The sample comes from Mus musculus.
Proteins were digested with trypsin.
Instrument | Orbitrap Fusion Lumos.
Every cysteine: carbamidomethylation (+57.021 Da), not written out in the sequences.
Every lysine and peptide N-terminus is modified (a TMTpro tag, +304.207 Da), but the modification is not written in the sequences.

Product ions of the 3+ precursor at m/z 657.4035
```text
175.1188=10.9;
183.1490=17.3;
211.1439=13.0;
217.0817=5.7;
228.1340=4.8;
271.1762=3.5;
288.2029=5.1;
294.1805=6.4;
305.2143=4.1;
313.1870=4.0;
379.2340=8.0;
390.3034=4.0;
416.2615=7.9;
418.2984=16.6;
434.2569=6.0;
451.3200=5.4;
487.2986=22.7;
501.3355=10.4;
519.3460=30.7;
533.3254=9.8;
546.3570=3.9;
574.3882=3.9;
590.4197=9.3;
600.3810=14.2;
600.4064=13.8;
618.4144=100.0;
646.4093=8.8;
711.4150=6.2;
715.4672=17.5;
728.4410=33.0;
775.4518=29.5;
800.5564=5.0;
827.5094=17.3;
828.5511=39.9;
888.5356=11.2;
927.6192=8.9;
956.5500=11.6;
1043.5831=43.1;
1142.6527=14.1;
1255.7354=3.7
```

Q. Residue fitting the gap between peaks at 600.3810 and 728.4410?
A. Gap of 128.0600 observed, consistent with residue mass 128.0586 for glutamine (Q).

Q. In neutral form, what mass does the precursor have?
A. 1969.189 Da, from (m/z − 1.00728) × 3.

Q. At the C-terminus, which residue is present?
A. R (arginine).

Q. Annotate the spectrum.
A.
mz,ion
175.1188,y(1)
183.1490,internal PL-CO
211.1439,internal PL
217.0817,internal SE
228.1340,internal VQ
271.1762,y(2)-NH3
288.2029,y(2)
305.2143,intact tag
313.1870,internal QIA
390.3034,a(1)
416.2615,y(3)
418.2984,b(1)
487.2986,y(4)
501.3355,b(2)-H2O
519.3460,b(2)
590.4197,a(3)
600.3810,y(5)
600.4064,b(3)-H2O
618.4144,b(3)
711.4150,y(6)-NH3
715.4672,b(4)
728.4410,y(6)
800.5564,a(5)
827.5094,y(7)
828.5511,b(5)
927.6192,b(6)
956.5500,y(8)
1043.5831,y(9)
1142.6527,y(10)
1255.7354,y(11)

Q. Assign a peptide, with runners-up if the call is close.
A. ITVPLVSEVQIAQLR, secure, 99%

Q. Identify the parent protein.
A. Extended synaptotagmin-2 (Esyt2, Q3TZZ7), residues 289 to 303.

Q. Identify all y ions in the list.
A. y1, y2, y3, y4, y5, y6, y7, y8, y9, y10 and y11.

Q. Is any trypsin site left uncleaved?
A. None.

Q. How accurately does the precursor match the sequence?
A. theoretical_mz=657.4038; error=-0.5 ppm.